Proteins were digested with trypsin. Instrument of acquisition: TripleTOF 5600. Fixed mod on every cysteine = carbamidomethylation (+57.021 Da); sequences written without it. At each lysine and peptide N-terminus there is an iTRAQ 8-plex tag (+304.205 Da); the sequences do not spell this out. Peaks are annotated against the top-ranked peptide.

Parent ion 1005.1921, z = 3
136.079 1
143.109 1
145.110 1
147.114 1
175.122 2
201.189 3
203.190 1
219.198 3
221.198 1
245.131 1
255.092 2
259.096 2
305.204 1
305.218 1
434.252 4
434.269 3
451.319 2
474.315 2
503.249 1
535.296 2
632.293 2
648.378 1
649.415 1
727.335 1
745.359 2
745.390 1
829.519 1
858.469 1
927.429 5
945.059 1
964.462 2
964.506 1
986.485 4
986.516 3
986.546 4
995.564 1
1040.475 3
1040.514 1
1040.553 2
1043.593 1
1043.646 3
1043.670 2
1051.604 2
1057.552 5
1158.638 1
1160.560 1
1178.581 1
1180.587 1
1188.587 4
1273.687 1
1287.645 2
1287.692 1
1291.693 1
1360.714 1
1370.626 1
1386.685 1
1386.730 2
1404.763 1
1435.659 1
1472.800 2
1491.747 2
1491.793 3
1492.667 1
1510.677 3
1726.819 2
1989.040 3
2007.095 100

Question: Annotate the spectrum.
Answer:
mz,ion
136.079,Imm-Y
175.122,y1
503.249,y4
632.293,y5
745.390,y6
858.469,y7
927.429,b5
986.516,y9
1040.514,b6
1040.553,y10-NH3
1057.552,y10
1188.587,y11
1287.692,y12
1370.626,b10
1386.730,y13
1510.677,b12-H2O
1726.819,b14

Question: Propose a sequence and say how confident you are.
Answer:
1) SQDYEIGDGTTGVVVMAGALLEQAER [0.99]

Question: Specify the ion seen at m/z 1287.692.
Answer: It is y12 at m/z 1287.692: the last 12 residues (VMAGALLEQAER), charge 1+.